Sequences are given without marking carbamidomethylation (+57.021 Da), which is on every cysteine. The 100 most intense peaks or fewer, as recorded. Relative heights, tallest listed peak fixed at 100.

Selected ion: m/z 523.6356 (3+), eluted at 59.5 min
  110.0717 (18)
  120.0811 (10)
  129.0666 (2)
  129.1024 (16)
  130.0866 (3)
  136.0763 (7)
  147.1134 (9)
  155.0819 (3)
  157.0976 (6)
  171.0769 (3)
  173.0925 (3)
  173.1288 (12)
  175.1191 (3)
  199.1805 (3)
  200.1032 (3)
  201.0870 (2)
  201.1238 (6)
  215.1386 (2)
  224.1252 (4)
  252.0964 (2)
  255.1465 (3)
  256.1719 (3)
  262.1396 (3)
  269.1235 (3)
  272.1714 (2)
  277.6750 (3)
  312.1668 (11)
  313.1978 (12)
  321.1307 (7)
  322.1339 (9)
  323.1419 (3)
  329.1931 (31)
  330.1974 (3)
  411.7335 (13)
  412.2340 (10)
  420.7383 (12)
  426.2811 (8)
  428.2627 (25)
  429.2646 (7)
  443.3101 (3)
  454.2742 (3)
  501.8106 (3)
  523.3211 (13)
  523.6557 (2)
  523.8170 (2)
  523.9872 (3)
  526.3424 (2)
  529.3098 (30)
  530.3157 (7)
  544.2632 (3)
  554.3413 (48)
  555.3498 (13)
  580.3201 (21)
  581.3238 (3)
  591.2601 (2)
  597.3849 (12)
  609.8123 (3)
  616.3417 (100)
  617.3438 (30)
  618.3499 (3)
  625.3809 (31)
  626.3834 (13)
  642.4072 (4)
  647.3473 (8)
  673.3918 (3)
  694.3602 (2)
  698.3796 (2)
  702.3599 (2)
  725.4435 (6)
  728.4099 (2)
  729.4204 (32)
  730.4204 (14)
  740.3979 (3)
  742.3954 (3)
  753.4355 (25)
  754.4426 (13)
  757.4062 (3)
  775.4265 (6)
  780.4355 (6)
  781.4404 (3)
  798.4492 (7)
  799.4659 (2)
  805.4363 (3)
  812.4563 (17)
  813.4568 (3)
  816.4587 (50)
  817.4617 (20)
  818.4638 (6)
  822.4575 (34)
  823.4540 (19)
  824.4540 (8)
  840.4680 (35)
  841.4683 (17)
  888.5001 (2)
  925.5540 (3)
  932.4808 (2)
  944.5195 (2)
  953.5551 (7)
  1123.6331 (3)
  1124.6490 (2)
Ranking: {"(carb)-LRLQAQSLSTVGPR": 0.99}
PTMs: carbamylation on the N-terminus; Molecular formula: C66H117N23O21; Precursor error: +3.5 ppm; Species: Homo sapiens; Precursor neutral mass: 1567.885 Da; Order not shown by the fragments: none
Marked peaks: 129.1024 (a(1)), 155.0819 (int. GP), 157.0976 (b(1)), 173.1288 (int. SL-CO), 175.1191 (y(1)), 200.1032 (int. QA), 201.1238 (int. SL), 255.1465 (y(2)-NH3), 272.1714 (y(2)), 277.6750 (b(4)++), 312.1668 (y(3)-NH3), 313.1978 (b(2)), 329.1931 (y(3)), 330.1974 (y(3) M+1), 411.7335 (b(7)-H2O++), 412.2340 (b(7)-H2O++ M+1), 420.7383 (b(7)++), 426.2811 (b(3)), 428.2627 (y(4)), 429.2646 (y(4) M+1), 526.3424 (a(4)), 529.3098 (y(5)), 530.3157 (y(5) M+1), 554.3413 (b(4)), 555.3498 (b(4) M+1), 597.3849 (a(5)), 616.3417 (y(6)), 617.3438 (y(6) M+1), 618.3499 (y(6) M+2), 625.3809 (b(5)), 626.3834 (b(5) M+1), 725.4435 (a(6)), 729.4204 (y(7)), 730.4204 (y(7) M+1), 753.4355 (b(6)), 754.4426 (b(6) M+1), 798.4492 (y(8)-H2O), 816.4587 (y(8)), 817.4617 (y(8) M+1), 818.4638 (y(8) M+2), 822.4575 (b(7)-H2O), 823.4540 (b(7)-H2O M+1), 824.4540 (b(7)-H2O M+2), 840.4680 (b(7)), 841.4683 (b(7) M+1), 925.5540 (a(8)), 944.5195 (y(9)), 953.5551 (b(8)), 1123.6331 (b(10)-H2O)

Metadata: This sample is of Homo sapiens origin. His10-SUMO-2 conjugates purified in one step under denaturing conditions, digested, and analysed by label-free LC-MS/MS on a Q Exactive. Conditions of this sample: strain: U2OS; treatment: hydroxyurea; time: 2 h; extract: His10-SUMO-2 conjugate purification (denaturing). The peptides result from digestion with trypsin. The method of fragmentation was HCD.